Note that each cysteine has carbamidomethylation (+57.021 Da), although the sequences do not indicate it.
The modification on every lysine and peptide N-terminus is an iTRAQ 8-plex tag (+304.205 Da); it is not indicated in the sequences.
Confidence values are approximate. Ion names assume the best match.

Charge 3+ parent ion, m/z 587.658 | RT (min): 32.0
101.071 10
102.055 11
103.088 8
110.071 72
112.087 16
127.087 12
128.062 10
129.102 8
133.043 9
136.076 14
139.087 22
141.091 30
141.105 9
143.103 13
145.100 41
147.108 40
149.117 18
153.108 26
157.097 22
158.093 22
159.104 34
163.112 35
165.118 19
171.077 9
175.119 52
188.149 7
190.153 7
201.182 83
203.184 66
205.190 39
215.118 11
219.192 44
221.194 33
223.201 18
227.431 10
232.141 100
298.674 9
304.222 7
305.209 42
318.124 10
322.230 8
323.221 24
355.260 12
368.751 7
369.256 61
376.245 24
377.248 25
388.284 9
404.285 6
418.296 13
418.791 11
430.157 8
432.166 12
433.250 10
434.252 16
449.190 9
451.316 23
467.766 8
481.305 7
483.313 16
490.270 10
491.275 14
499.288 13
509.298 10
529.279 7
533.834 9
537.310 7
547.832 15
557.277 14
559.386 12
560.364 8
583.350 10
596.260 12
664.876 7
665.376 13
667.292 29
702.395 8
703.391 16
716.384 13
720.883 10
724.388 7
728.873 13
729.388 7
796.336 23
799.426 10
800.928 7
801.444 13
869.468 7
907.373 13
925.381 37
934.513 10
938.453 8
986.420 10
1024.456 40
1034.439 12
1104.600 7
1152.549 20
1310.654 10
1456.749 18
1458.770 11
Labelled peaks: {"175.119": "y1", "449.190": "y3", "596.260": "y4", "667.292": "y5", "796.336": "y6", "925.381": "y7", "1024.456": "y8", "369.256": "b1²⁺", "418.791": "b2²⁺", "483.313": "b3²⁺", "547.832": "b4²⁺", "583.350": "b5²⁺", "158.093": "y1-NH3", "318.124": "y2-NH3", "432.166": "y3-NH3", "907.373": "y7-H2O", "102.055": "Imm-E", "112.087": "Imm-R-NH3", "133.043": "Imm-C(cam)", "305.209": "tag ion"}
Top candidate: KVEEAFNCR
Estimated confidence: 99%
Mods: only the fixed ones
Molecular formula: C62[13C]14H125N21[15N]2O22S
Bond coverage: 7 of 8
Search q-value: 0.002
Observed mass: 1759.952 Da

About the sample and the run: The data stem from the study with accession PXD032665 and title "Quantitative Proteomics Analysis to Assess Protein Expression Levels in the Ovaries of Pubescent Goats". Sample source (organism): Capra hircus. The sample: strain: Anhui white goat; material: ovary; itraq mix: prepubertal and pubertal ovaries. Proteins were digested with trypsin. The data come from Q Exactive HF.